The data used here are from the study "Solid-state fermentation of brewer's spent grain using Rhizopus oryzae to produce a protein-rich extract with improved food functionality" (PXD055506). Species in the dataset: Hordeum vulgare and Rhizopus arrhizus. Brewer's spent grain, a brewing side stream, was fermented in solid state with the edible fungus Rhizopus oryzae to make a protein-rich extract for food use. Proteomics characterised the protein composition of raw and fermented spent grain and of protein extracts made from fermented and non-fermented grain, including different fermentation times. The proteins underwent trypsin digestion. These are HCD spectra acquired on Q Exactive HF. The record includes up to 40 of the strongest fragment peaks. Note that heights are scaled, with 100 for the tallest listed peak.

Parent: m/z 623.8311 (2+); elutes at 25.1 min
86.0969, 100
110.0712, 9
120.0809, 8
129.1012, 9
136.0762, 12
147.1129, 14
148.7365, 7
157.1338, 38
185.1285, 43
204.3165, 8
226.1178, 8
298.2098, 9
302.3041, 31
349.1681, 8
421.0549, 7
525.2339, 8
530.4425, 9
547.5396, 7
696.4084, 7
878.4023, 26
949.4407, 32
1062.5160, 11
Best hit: ALIASEAIESDK
ID confidence: fairly confident
Modifications: none
Chemical formula: C53H91N13O21
Theoretical neutral mass: 1245.6452 Da
Precursor error: +1.9 ppm
Backbone bonds with an ion: 5 of 11
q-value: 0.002
Order not shown by the fragments: A1-L2, S5-E9, S10-D11
Matched peaks: 147.1129 = y1, 349.1681 = y3, 878.4023 = y8, 949.4407 = y9, 1062.5160 = y10, 185.1285 = b2, 298.2098 = b3, 129.1012 = y1-H2O, 157.1338 = a2, 86.0969 = imm L/I